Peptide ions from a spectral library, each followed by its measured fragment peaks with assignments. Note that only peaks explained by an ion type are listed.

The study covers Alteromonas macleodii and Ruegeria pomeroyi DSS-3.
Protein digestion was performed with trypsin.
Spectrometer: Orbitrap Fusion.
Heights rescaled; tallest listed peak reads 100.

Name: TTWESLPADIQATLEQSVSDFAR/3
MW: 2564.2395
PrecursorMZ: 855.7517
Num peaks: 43
159.092 79 imm(W)
169.098 13 int(PA)
175.120 36 y1
187.145 12 int(TL-CO)
191.117 26 int(FA-CO)
200.104 15 int(QA)
201.124 15 int(SL)
215.139 15 int(TL)
219.113 33 int(FA)
242.151 17 int(IQ)
243.134 15 int(LE)
246.156 16 y2
258.109 14 int(EQ)
284.124 100 int(PAD)
288.135 22 int(TW)
316.129 32 int(WE)
369.213 28 int(SLPA)
371.172 17 b3-H2O
385.150 13 int(WES-H2O)
393.224 70 y3
397.208 41 int(LPAD)
403.161 19 int(WES)
508.253 30 y4
518.226 16 b4
525.267 38 int(PADIQ)
587.247 12 b5-H2O
595.282 70 y5
690.342 12 a6
694.350 43 y6
700.328 34 b6-H2O
718.338 26 b6
781.382 84 y7
892.415 22 y8-NH3
909.443 58 y8
1001.458 13 b9
1002.467 14 b9 M+1
1020.481 19 y9-H2O
1038.486 95 y9
1151.575 41 y10
1252.615 48 y11
1323.659 41 y12
1434.702 15 y13-NH3
1451.706 19 y13
Confidence in the match: 99%

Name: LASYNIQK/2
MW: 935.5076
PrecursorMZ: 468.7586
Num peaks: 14
157.133 100 a2
185.128 53 b2
257.160 22 y2-H2O
258.145 37 y2-NH3
275.171 38 y2
365.145 41 int(SYN)
388.253 21 y3
436.182 18 int(ASYN)
478.227 17 int(SYNI)
502.299 22 y4
665.360 17 y5
752.392 71 y6
805.420 13 y7-H2O
823.431 43 y7
Confidence in the match: 99%

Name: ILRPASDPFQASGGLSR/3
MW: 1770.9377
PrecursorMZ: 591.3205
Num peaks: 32
158.092 5 y1-NH3
169.097 3 int(PA)
175.119 21 y1
199.180 5 a2
201.123 3 int(LS)
227.175 3 b2
245.126 12 y2-NH3
262.152 7 y2
276.134 3 int(FQ)
358.209 3 y3-NH3
368.209 3 b7-H2O(2+)
371.155 7 int(PASD)
373.187 9 int(PFQ)
377.217 7 b7(2+)
379.201 10 y8-H2O(2+)
383.276 11 b3
425.742 18 b8(2+)
432.256 10 y4
489.278 29 y5
576.309 53 y6
629.338 5 y7-H2O
638.397 5 b6
647.346 69 y7
735.414 8 b7-H2O
753.425 100 b7
757.392 6 y8-H2O
758.380 18 y8-NH3
775.405 37 y8
850.477 17 b8
922.473 6 y9
969.552 12 a9
997.545 22 b9
Confidence in the match: 99%

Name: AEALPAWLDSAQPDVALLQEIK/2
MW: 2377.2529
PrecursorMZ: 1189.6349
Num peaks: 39
159.091 23 imm(W)
169.097 19 int(PA)
173.092 9 a2
201.087 58 b2
213.087 5 int(PD)
260.197 7 y2
272.124 100 b3
282.180 5 int(ALP)
312.156 5 int(PDV)
355.175 43 int(PAW)
357.214 13 a4
371.192 6 int(LQE)
383.193 6 int(PDVA)
385.208 13 b4
389.239 6 y3
415.196 6 int(WLD)
440.213 5 int(QPDV)
468.261 15 int(LPAW)
496.277 10 int(PDVAL)
500.273 6 y4-NH3
517.298 16 y4
553.297 8 b6
583.287 30 int(PAWLD)
609.359 7 int(PDVALL)
630.381 19 y5
739.376 16 b7
743.469 14 y6
814.508 17 y7
913.578 12 y8
1125.650 86 y10
1236.693 16 y11-NH3
1253.706 14 y11
1324.736 12 y12
1411.785 22 y13
1526.804 34 y14
1639.887 25 y15
1640.887 28 y15 M+1
1825.961 10 y16
1994.072 25 y18
Confidence in the match: 99%

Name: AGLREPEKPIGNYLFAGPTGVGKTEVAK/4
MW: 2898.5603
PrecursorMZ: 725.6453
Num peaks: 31
171.113 21 int(GL)
183.149 62 int(PI-CO)
211.144 17 int(PI)
218.150 30 y2
335.135 23 int(GNY)
398.247 30 b4
489.771 17 b9(2+)
527.294 43 b5
543.810 36 y11(2+)
547.309 25 y5
572.322 44 y12(2+)
586.318 17 b16(3+)
607.839 22 y13(2+)
631.847 28 b12(2+)
681.377 100 y14(2+)
704.867 20 b13-NH3(2+)
713.376 35 b13(2+)
713.879 40 b13(2+) M+1
732.424 76 y7
753.389 72 b7
761.400 27 b14-NH3(2+)
769.918 39 b14(2+)
770.416 69 b14(2+) M+1
843.455 23 b15(2+)
881.483 87 b8
888.514 49 y9
907.480 41 b17(2+)
989.564 28 y10
1086.612 35 y11
1143.634 34 y12
1214.679 24 y13
Confidence in the match: 99%